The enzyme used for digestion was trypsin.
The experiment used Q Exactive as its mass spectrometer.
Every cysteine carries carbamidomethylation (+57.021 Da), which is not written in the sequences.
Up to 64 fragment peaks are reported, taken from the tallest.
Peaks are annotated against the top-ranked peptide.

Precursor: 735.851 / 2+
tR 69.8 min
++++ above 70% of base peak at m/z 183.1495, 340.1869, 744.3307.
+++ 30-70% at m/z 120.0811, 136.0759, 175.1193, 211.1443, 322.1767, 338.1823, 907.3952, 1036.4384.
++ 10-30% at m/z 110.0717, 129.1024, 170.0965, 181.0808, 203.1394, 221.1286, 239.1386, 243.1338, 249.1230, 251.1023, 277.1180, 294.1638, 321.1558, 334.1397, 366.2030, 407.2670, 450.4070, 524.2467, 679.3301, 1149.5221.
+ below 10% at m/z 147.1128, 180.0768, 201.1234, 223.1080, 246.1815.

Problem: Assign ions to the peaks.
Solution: y_1 175.1193, y_2 338.1823, y_4 524.2467, y_6 744.3307, y_7 907.3952, y_8 1036.4384, y_9 1149.5221, b_3 322.1767, y_2-17 321.1558, int LP-28 183.1495, int LP 211.1443, int LE 243.1338, int PLE 340.1869, imm Y 136.0759

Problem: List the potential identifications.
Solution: (pyro)-QLPLEYGYGEYR (99%)

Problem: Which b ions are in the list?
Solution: b3.

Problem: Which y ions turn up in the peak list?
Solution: y1, y2, y4, y6, y7, y8 and y9.